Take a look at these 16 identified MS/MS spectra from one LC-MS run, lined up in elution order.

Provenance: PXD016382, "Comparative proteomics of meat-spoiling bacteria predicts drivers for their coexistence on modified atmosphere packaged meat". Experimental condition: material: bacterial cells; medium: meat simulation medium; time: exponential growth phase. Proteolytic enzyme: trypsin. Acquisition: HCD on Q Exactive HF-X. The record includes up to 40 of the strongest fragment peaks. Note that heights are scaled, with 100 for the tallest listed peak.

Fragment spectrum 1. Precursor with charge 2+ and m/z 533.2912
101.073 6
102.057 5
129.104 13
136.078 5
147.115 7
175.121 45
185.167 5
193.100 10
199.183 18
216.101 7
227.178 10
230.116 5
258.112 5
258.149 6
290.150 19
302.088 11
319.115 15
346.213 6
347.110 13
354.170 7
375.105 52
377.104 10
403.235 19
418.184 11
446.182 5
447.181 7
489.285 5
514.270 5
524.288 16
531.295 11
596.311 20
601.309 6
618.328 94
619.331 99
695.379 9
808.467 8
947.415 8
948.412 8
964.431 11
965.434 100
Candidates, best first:
1. QELVSYAQK (90%)
Precursor mass error: +16.5 ppm | Intensity explained: 16% | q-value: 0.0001
What each peak is:
101.073,a1
102.057,E immonium
129.104,y1-H2O
136.078,Y immonium
147.115,y1
230.116,a2
258.112,b2
258.149,y2-NH3
346.213,y3
354.170,b3-NH3
524.288,parent-H2O^2
596.311,y5
695.379,y6
808.467,y7

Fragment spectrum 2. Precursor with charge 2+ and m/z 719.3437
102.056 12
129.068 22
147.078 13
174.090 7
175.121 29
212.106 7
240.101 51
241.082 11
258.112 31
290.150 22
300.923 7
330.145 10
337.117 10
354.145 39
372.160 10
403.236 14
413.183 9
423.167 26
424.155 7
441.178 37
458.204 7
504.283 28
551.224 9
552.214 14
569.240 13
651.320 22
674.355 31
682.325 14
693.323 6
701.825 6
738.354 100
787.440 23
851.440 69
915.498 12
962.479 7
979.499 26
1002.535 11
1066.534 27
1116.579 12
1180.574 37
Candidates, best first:
1. EQNSQLSM(ox)TLDR (99%)
Precursor mass error: +11.3 ppm | Intensity explained: 83% | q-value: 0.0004
What each peak is:
102.056,a1
175.121,y1
240.101,b2-H2O
241.082,b2-NH3
258.112,b2
290.150,y2
330.145,int. QNS
354.145,b3-H2O
372.160,b3
403.236,y3
441.178,b4-H2O
458.204,int. QNSQ
504.283,y4
569.240,b5-H2O
651.320,y5
674.355,y6-CH4SO
682.325,b6-H2O
738.354,y6
787.440,y7-CH4SO
851.440,y7
915.498,y8-CH4SO
962.479,y8-NH3
979.499,y8
1002.535,y9-CH4SO
1066.534,y9
1116.579,y10-CH4SO
1180.574,y10

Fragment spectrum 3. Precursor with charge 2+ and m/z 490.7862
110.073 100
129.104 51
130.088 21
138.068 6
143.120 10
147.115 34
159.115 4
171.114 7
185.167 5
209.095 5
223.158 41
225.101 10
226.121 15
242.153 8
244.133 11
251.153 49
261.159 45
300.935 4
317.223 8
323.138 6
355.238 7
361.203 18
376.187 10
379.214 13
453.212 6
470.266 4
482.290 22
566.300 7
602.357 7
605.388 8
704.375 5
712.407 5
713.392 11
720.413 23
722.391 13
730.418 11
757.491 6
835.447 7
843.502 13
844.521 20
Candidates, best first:
1. HLQLLDNK (99%)
Precursor mass error: +13.0 ppm | Intensity explained: 75% | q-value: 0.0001
What each peak is:
110.073,H immonium
129.104,y1-H2O
130.088,y1-NH3
147.115,y1
223.158,a2
242.153,int. LQ
244.133,y2-NH3
251.153,b2
261.159,y2
355.238,int. LQL
361.203,b3-H2O
376.187,y3
379.214,b3
470.266,int. QLLD
602.357,y5
605.388,b5
712.407,y6-H2O
713.392,y6-NH3
720.413,b6
730.418,y6
843.502,y7
Likely also present: HSEVLVGIK [z=2] - b2 225.101, y3 317.223, b4 453.212, b5 566.300, b7 722.391, y7 757.491, y8 844.521

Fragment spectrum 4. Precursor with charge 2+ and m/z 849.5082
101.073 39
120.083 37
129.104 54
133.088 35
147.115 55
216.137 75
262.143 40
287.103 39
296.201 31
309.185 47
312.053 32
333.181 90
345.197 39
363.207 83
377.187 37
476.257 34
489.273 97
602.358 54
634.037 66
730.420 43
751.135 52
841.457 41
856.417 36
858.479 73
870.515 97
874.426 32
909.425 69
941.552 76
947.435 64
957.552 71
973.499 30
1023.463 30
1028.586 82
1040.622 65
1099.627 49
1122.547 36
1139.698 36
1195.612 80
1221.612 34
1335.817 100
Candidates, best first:
1. SKFPVVVAPVTGQLQK (90%)
Precursor mass error: +8.4 ppm | Intensity explained: 36% | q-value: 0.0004
What each peak is:
101.073,Q immonium
120.083,F immonium
129.104,y1-H2O
147.115,y1
216.137,b2
296.201,int. PVV
345.197,b3-H2O
363.207,b3
870.515,y8
941.552,y9
1040.622,y10
1139.698,y11
1335.817,y13

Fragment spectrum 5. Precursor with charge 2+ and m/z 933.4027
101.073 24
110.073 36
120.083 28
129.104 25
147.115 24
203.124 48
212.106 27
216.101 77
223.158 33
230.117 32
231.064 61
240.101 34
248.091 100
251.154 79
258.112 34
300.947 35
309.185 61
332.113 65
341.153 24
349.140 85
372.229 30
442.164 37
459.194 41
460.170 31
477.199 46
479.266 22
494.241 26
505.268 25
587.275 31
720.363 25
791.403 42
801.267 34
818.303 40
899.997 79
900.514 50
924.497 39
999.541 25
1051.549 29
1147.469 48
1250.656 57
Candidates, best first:
1. VMDDNNELTDLEQTND (90%)
Precursor mass error: +14.8 ppm | Intensity explained: 37% | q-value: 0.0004
What each peak is:
101.073,Q immonium
203.124,a2
231.064,y2-NH3
248.091,y2
332.113,y3-NH3
349.140,y3
459.194,y4-H2O
460.170,y4-NH3
477.199,y4
801.267,b7-NH3
818.303,b7
1147.469,b10

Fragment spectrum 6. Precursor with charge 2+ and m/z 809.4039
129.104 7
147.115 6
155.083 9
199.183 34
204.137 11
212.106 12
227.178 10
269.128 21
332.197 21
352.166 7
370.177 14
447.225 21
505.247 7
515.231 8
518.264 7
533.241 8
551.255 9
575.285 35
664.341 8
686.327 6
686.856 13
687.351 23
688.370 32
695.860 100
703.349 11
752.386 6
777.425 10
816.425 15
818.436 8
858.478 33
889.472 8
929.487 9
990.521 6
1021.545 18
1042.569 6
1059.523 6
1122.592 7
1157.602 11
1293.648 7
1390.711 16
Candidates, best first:
1. NPDSAENIIIMTGDK (90%)
Precursor mass error: +13.4 ppm | Intensity explained: 11% | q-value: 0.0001
What each peak is:
129.104,y1-H2O
147.115,y1
212.106,b2
533.241,y5-H2O
551.255,y5
664.341,y6
752.386,y14^2
777.425,y7

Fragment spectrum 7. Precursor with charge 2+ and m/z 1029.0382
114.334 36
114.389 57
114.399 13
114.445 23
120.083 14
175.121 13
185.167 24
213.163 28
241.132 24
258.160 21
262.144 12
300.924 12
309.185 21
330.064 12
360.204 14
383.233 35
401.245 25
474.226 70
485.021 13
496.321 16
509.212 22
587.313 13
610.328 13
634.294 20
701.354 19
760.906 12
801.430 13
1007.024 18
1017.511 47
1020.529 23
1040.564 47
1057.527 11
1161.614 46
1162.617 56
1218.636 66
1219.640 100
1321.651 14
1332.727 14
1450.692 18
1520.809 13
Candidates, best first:
1. TRPSWIAIDSEAIQENAR (90%)
Precursor mass error: +13.6 ppm | Intensity explained: 19% | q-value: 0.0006
What each peak is:
175.121,y1
241.132,b2-NH3
258.160,b2
360.204,y3
801.430,y7
1017.511,y9
1020.529,parent-NH3^2
1040.564,b9
Likely also present: VFM(ox)DVETYEQVNLPDDK [z=2] - y2 262.144, y4 474.226, b4 509.212, y5 587.313, y6 701.354, y9 1057.527, y11 1321.651, y12 1450.692

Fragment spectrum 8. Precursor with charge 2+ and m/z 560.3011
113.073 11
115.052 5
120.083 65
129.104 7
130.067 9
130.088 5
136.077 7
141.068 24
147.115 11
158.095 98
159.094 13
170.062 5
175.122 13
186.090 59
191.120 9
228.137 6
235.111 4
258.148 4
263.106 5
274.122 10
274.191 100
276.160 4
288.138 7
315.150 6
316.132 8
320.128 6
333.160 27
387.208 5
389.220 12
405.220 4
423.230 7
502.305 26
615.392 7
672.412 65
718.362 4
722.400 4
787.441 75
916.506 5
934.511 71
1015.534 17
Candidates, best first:
1. NAFDGILDVR (99%)
Precursor mass error: +13.9 ppm | Intensity explained: 79% | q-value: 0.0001
What each peak is:
120.083,F immonium
158.095,a2
175.122,y1
186.090,b2
235.111,int. FD-CO
263.106,int. FD
274.191,y2
315.150,b3-H2O
316.132,b3-NH3
320.128,int. FDG
333.160,b3
389.220,y3
502.305,y4
615.392,y5
672.412,y6
787.441,y7
916.506,y8-H2O
934.511,y8

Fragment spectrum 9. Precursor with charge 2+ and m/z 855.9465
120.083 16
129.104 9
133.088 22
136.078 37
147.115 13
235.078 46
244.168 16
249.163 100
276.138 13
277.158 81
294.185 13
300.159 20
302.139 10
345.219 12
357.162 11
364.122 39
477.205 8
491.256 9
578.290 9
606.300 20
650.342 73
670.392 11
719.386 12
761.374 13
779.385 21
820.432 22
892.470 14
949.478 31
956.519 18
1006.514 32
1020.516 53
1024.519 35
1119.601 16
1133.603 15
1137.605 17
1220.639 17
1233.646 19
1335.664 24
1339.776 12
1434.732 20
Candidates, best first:
1. YIVDSLAETLNM(ox)TPK (99%)
Precursor mass error: +13.9 ppm | Intensity explained: 54% | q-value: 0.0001
What each peak is:
129.104,y1-H2O
136.078,Y immonium
147.115,y1
244.168,y2
249.163,a2
277.158,b2
302.139,int. VDS
345.219,y3
491.256,b4
578.290,b5
606.300,y5
719.386,y6
820.432,y7
949.478,y8
956.519,y9-CH4SO
1020.516,y9
1133.603,y10
1220.639,y11
1335.664,y12
1434.732,y13
Likely also present: M(ox)SELNLNIEPMQFK [z=2] - b2 235.078, y2 294.185, b3 364.122, b4 477.205, y5 650.342, y6 779.385, y7 892.470, y8 1006.514, y9 1119.601, y10 1233.646

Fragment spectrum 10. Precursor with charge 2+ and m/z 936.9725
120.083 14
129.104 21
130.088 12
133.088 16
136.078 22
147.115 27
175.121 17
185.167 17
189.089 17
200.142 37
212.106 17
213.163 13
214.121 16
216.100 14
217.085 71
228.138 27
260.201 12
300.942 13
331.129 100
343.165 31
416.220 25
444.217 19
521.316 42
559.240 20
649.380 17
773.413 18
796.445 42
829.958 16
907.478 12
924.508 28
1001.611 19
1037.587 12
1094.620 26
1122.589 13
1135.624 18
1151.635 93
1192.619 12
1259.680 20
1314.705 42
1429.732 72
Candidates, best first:
1. SENIDYGGLQFQGGFLK (99%)
Precursor mass error: +13.4 ppm | Intensity explained: 78% | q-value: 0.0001
What each peak is:
120.083,F immonium
129.104,y1-H2O
130.088,y1-NH3
136.078,Y immonium
147.115,y1
189.089,a2
200.142,int. NI-CO
217.085,b2
228.138,int. NI
260.201,y2
331.129,b3
343.165,int. NID
416.220,a4
444.217,b4
521.316,y5
559.240,b5
649.380,y6
796.445,y7
907.478,y8-NH3
924.508,y8
1037.587,y9
1094.620,y10
1151.635,y11
1314.705,y12
1429.732,y13

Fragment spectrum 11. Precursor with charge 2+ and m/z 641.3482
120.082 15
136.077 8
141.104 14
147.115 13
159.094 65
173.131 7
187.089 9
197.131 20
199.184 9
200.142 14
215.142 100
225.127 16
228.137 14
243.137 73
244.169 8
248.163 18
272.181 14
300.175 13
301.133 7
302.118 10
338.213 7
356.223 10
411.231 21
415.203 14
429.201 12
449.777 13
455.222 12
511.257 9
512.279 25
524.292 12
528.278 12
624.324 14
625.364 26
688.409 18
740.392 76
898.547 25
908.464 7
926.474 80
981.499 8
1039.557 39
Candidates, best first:
1. ELLWDLTYTK (99%)
Precursor mass error: +12.9 ppm | Intensity explained: 73% | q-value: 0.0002
What each peak is:
136.077,Y immonium
147.115,y1
159.094,W immonium
215.142,a2
225.127,b2-H2O
243.137,b2
248.163,y2
272.181,int. LW-CO
300.175,int. LW
302.118,int. WD
338.213,b3-H2O
356.223,b3
411.231,y3
415.203,int. LWD
512.279,y4
524.292,b4-H2O
625.364,y5
740.392,y6
908.464,y7-H2O
926.474,y7
1039.557,y8

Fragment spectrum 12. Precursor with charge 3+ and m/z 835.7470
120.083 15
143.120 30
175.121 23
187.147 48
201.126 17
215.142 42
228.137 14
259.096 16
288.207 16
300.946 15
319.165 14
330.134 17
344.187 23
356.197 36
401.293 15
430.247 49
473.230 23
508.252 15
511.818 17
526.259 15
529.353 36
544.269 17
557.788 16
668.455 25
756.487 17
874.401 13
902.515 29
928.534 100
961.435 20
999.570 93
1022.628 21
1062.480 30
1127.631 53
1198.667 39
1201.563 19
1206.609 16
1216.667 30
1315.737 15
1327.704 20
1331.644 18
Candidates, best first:
1. TVLNDNPNFVMVVTSDDVDPASR (90%)
Precursor mass error: +13.5 ppm | Intensity explained: 17% | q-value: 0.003
What each peak is:
120.083,F immonium
175.121,y1
201.126,b2
430.247,y4
526.259,b5-NH3
874.401,y8
961.435,y9
1062.480,y10
Likely also present: TLEEAQAGDNIGALLR [z=2] - b2 215.142, y2 288.207, b3 344.187, y3 401.293, b4 473.230, y5 529.353, b5 544.269, y7 756.487, y9 928.534, y10 999.570, y11 1127.631, y12 1198.667

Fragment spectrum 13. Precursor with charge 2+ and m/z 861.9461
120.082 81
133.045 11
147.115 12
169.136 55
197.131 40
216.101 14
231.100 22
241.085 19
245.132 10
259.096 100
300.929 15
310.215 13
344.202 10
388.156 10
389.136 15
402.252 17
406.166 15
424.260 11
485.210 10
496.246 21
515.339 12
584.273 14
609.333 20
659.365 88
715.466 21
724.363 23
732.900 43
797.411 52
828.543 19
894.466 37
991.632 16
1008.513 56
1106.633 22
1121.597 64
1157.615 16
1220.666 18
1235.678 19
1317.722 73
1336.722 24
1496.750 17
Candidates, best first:
1. EEFPVLNGIDLSFDK (99%)
Precursor mass error: +15.3 ppm | Intensity explained: 75% | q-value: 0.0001
What each peak is:
120.082,F immonium
147.115,y1
169.136,int. PV-CO
197.131,int. PV
231.100,a2
241.085,b2-H2O
245.132,int. FP
259.096,b2
310.215,int. PVL
344.202,int. FPV
388.156,b3-H2O
406.166,b3
424.260,int. PVLN
485.210,b4-H2O
496.246,y4
584.273,b5-H2O
609.333,y5
659.365,y12^2
724.363,y6
732.900,y13^2
894.466,y8
1008.513,y9
1121.597,y10
1220.666,y11
1317.722,y12

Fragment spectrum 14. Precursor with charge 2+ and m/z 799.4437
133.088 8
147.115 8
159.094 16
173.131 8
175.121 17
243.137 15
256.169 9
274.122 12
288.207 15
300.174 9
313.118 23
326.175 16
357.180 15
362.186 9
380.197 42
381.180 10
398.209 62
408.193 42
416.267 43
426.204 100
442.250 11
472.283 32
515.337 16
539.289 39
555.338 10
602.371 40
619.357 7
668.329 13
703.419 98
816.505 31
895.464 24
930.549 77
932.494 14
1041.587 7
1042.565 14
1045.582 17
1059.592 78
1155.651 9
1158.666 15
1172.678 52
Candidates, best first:
1. (pyro)-QNSILENITSVQLR (99%)
Precursor mass error: +16.1 ppm | Intensity explained: 77% | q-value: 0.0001
What each peak is:
175.121,y1
243.137,int. LE
288.207,y2
313.118,b3
357.180,int. LEN
398.209,a4
408.193,b4-H2O
416.267,y3
426.204,b4
515.337,y4
539.289,b5
602.371,y5
668.329,b6
703.419,y6
816.505,y7
895.464,b8
930.549,y8
1041.587,y9-H2O
1042.565,y9-NH3
1059.592,y9
1155.651,y10-NH3
1172.678,y10

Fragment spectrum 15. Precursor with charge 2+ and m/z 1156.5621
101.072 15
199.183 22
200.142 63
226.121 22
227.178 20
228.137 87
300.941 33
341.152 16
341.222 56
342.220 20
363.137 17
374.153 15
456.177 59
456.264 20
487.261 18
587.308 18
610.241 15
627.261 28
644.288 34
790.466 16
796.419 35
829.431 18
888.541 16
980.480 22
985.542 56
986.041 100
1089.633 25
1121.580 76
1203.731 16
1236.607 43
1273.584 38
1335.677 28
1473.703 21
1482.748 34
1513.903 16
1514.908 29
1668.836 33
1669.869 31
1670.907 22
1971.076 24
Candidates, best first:
1. NMQGNVWFVDPIDGTMNFVK (90%)
Precursor mass error: +14.3 ppm | Intensity explained: 27% | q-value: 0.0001
What each peak is:
101.072,Q immonium
374.153,b3
627.261,b6-NH3
644.288,b6
796.419,y7
1121.580,y10
1236.607,y11
1335.677,y12
1482.748,y13
1668.836,y14

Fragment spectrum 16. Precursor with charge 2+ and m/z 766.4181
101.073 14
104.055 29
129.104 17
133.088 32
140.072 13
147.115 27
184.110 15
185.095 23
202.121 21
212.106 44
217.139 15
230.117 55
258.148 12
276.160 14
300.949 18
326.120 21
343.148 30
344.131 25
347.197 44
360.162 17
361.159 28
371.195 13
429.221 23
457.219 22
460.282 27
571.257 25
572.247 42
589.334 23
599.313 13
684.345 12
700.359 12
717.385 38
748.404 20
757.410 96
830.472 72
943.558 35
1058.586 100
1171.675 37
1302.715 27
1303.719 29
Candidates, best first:
1. QTMIDILQEIAEK (99%)
Precursor mass error: +16.5 ppm | Intensity explained: 82% | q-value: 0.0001
What each peak is:
101.073,a1
104.055,M immonium
129.104,y1-H2O
147.115,y1
202.121,a2
212.106,b2-H2O
230.117,b2
258.148,y2-H2O
276.160,y2
343.148,b3-H2O
344.131,b3-NH3
347.197,y3
360.162,int. MID
361.159,b3
371.195,int. LQE
457.219,b4-NH3
460.282,y4
571.257,b5-H2O
572.247,b5-NH3
684.345,b6-H2O
700.359,y6-NH3
717.385,y6
757.410,parent-H2O^2
830.472,y7
943.558,y8
1058.586,y9
1171.675,y10
1302.715,y11
1303.719,y11 iso1